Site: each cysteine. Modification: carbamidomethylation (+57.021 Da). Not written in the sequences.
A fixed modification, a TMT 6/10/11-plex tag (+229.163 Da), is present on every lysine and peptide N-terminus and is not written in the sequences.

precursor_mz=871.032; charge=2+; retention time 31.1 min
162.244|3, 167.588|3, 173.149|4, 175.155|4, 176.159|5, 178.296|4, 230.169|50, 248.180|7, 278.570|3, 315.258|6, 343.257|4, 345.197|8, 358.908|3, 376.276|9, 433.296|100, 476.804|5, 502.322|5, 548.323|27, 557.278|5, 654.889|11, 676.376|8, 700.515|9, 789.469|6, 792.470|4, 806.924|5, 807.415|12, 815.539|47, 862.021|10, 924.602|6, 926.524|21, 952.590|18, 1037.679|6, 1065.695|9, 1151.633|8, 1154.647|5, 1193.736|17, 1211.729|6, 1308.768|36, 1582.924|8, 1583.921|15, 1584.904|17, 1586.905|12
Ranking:
1) IKDHLQN(+0.98)GK 75%
2) IKDHIQN(+0.98)GK 25%
Identified fragments (top candidate): y1 at 376.276, y2 at 433.296, y3 at 548.323, y4 at 676.376, y5 at 789.469, y6 at 926.524, b1 at 343.257, b2 at 700.515, b3 at 815.539, b4 at 952.590, b4++ at 476.804, b5 at 1065.695, b6 at 1193.736, b7 at 1308.768, b7++ at 654.889, a1 at 315.258, a4 at 924.602, prec-H2O++ at 862.021, tag ion at 230.169

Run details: The study covers Homo sapiens and Mus musculus. The study identifies ubiquitination substrates of the E3 ligase TRIM2 with ubiquitin-specific proximity labelling and TMT proteomics in transfected HEK293-T cells, maps TMEM106B ubiquitination sites and interactors, and profiles the full proteome of wild type versus TRIM2/TRIM3 double knockout mouse stem cell-derived neurons. Recorded for this sample: method: TMT isobaric labelling, high pH reversed-phase fractionation, nanoLC-MS/MS DDA; fraction: fraction 3. Protein cleavage by trypsin. Peptides were fragmented with HCD.